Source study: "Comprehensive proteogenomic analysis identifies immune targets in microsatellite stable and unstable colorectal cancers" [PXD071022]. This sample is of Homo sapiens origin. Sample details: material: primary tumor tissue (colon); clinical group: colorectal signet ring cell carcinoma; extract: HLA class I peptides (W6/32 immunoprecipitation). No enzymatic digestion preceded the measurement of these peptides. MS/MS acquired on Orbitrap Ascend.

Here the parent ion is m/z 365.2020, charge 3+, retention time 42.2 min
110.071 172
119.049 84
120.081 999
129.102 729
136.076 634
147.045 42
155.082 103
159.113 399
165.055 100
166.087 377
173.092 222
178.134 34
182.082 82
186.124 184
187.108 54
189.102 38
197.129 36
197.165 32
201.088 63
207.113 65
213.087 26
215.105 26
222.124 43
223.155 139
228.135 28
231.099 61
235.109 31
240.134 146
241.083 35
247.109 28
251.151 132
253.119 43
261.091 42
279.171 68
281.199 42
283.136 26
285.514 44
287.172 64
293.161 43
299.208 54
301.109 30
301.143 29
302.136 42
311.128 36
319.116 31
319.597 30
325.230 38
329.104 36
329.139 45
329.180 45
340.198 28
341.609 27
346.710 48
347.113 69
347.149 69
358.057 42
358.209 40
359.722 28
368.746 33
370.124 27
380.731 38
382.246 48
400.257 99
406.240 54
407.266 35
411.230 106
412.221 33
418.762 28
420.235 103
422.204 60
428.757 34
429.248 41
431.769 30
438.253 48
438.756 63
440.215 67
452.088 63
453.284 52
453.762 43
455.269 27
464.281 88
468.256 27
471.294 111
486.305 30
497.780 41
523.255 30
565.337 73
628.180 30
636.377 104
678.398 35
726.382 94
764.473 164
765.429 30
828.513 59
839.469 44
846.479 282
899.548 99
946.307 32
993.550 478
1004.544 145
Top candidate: AEEKATGKLF
Chance of being right: 99%
PTMs: none
Chemical formula: C49H80N12O16
Theoretical neutral mass: 1092.5815 Da
Backbone bonds with an ion: 7 of 9
From protein: Calcium/calmodulin-dependent protein kinase type 1D (CAMK1D, Q8IU85)
Position in protein: 40-49
Species: Homo sapiens
Peak annotations:
immonium F: 120.08
y1: 166.09
a2: 173.09
b2: 201.09
y2: 279.17
internal-TGK: 287.17
internal-GKL: 299.21
a3: 302.14
internal-KATG: 358.21
internal-TGKL: 400.26
y3: 407.27
y8-H2O++: 438.25
b4-H2O: 440.22
y5: 565.34
y6: 636.38
y7: 764.47
y9-H2O: 1004.54